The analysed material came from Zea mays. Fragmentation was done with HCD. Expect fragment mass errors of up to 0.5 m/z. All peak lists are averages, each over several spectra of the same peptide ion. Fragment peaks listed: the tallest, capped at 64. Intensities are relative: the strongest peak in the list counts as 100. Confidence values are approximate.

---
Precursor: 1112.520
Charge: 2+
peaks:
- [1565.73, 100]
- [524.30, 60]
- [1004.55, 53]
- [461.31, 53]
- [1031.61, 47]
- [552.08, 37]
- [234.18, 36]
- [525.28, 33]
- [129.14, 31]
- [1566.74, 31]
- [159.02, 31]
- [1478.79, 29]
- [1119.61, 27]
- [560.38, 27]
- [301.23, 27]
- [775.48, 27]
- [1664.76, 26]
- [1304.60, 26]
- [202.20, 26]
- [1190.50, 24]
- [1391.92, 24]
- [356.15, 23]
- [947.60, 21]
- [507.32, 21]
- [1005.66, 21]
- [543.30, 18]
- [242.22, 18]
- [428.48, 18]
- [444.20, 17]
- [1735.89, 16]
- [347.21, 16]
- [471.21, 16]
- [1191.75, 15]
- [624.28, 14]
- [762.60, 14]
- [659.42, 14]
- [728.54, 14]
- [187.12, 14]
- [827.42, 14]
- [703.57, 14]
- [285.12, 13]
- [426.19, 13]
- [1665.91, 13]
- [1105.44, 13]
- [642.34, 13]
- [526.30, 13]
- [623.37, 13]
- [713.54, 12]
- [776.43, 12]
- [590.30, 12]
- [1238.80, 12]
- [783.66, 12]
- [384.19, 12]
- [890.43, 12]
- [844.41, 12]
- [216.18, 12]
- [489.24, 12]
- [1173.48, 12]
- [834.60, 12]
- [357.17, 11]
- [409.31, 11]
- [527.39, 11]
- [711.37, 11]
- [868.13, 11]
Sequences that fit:
* SVNSTAVSSSNADGGDSNINISK (0.99)
PTMs: none | Share of listed intensity explained: 59% | Cleavages seen: 16 of 22 | Order not shown by the fragments: S1-V2, S4-T5, S17-I19, S22-K23
Peak labels:
| m/z | ion |
|---|---|
| 1565.73 | y16 |
| 1004.55 | y10 |
| 461.31 | y4 |
| 234.18 | y2 |
| 129.14 | y1-H2O |
| 1566.74 | y16 isotope |
| 159.02 | a2 |
| 1478.79 | y15 |
| 1119.61 | y11 |
| 560.38 | b6 or y11^2 |
| 301.23 | b3 |
| 775.48 | y7 |
| 1664.76 | y17 |
| 1304.60 | y13 |
| 1190.50 | y12 |
| 947.60 | y9 |
| 1005.66 | y10 isotope |
| 543.30 | b6-NH3 |
| 444.20 | y4-NH3 |
| 1735.89 | y18 |
| 347.21 | y3 |
| 471.21 | b5-H2O |
| 659.42 | b7 |
| 728.54 | b8-H2O |
| 187.12 | b2 |
| 1665.91 | y17 isotope |
| 1105.44 | b12 |
| 642.34 | b7-NH3 |
| 776.43 | y7 isotope |
| 783.66 | y16^2 |
| 890.43 | y8 |
| 216.18 | y2-H2O |
| 489.24 | b5 |